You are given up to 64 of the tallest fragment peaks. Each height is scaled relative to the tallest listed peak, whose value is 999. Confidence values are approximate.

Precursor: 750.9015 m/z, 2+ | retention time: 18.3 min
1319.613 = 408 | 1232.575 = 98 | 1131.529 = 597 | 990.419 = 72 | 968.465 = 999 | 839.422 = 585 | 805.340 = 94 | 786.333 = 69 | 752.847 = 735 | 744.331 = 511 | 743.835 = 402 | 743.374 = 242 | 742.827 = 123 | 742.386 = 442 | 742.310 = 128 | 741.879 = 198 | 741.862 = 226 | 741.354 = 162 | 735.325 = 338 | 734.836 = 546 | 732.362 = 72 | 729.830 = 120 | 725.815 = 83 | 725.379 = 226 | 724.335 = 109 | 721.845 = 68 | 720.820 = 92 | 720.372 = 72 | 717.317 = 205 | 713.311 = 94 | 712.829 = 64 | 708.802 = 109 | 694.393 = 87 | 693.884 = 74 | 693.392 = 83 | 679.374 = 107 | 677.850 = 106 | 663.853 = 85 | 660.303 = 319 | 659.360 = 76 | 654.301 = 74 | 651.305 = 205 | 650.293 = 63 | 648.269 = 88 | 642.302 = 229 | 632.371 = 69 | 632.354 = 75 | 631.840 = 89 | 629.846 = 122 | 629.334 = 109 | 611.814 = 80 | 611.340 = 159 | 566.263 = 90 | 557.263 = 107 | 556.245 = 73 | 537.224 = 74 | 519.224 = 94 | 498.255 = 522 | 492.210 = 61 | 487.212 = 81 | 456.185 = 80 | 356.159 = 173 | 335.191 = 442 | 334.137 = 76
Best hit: DKNELNKAEQALK
Probability correct: 0.90
PTMs: none; Calculated mass: 1499.7944 Da; Precursor mass error: -3.9 ppm; Intensity explained: 7%; Cleavages seen: 5 of 12; Measured neutral mass: 1499.788 Da; Residues whose order the peaks leave open: N3-E4, L5-K7, A8-L12
Identified fragments:
1319.613 = 408 "?" | 1232.575 = 98 "?" | 1131.529 = 597 "?" | 990.419 = 72 "?" | 968.465 = 999 "?" | 839.422 = 585 "?" | 805.340 = 94 "?" | 786.333 = 69 "?" | 752.847 = 735 "?" | 744.331 = 511 "?" | 743.835 = 402 "?" | 743.374 = 242 "?" | 742.827 = 123 "?" | 742.386 = 442 "precursor-NH3 2+" | 742.310 = 128 "?" | 741.879 = 198 "?" | 741.862 = 226 "?" | 741.354 = 162 "?" | 735.325 = 338 "?" | 734.836 = 546 "?" | 732.362 = 72 "?" | 729.830 = 120 "?" | 725.815 = 83 "?" | 725.379 = 226 "?" | 724.335 = 109 "?" | 721.845 = 68 "?" | 720.820 = 92 "?" | 720.372 = 72 "?" | 717.317 = 205 "?" | 713.311 = 94 "?" | 712.829 = 64 "?" | 708.802 = 109 "?" | 694.393 = 87 "?" | 693.884 = 74 "?" | 693.392 = 83 "y12 2+" | 679.374 = 107 "?" | 677.850 = 106 "b12 2+" | 663.853 = 85 "?" | 660.303 = 319 "?" | 659.360 = 76 "y6" | 654.301 = 74 "?" | 651.305 = 205 "?" | 650.293 = 63 "?" | 648.269 = 88 "?" | 642.302 = 229 "?" | 632.371 = 69 "?" | 632.354 = 75 "?" | 631.840 = 89 "?" | 629.846 = 122 "?" | 629.334 = 109 "y11 2+" | 611.814 = 80 "?" | 611.340 = 159 "?" | 566.263 = 90 "?" | 557.263 = 107 "?" | 556.245 = 73 "?" | 537.224 = 74 "?" | 519.224 = 94 "?" | 498.255 = 522 "?" | 492.210 = 61 "?" | 487.212 = 81 "b4" | 456.185 = 80 "?" | 356.159 = 173 "?" | 335.191 = 442 "?" | 334.137 = 76 "?"

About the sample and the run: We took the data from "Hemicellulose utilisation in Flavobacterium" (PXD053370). The sample was obtained from Flavobacterium sp. F52. Sample details: strain: DSM2064 (UW101); material: whole cells; medium: minimal A medium with glucose. Digestion protease: trypsin. The measurements were made on Orbitrap Fusion.